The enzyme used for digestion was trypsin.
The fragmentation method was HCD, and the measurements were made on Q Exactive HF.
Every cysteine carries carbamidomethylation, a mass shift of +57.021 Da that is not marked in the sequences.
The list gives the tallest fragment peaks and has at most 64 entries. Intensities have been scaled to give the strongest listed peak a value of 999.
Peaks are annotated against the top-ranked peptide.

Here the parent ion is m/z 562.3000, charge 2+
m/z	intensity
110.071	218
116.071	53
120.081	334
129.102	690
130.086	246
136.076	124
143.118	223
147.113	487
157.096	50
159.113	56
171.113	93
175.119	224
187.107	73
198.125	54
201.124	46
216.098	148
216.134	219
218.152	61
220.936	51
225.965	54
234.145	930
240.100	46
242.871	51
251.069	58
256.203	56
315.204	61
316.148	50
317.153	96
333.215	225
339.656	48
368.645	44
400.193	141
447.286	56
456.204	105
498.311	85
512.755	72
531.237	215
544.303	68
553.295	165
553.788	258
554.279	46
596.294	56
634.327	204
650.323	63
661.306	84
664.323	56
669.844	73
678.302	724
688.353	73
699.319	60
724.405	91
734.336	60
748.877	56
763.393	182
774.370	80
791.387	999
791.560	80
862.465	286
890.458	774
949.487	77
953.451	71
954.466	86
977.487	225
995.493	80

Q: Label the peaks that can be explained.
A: immonium F at 120.081 | y(1)-18 at 129.102 | y(1)-17 at 130.086 | y(1) at 147.113 | internal-VS-28 at 159.113 | internal-VS at 187.107 | y(2)-18 at 216.134 | y(2) at 234.145 | y(3)-18 at 315.204 | y(3) at 333.215 | b(5)^2+ at 339.656 | b(3) at 400.193 | b(4) at 531.237 | precursor-18^2+ at 553.295 | precursor-17^2+ at 553.788 | b(5) at 678.302 | y(6) at 724.405 | a(6) at 763.393 | b(6) at 791.387 | a(7) at 862.465 | b(7) at 890.458 | y(8)-18 at 949.487 | b(8) at 977.487

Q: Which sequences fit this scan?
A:
  RQDMFIVSK, 99%

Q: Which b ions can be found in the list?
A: b3, b4, b5, b6, b7 and b8.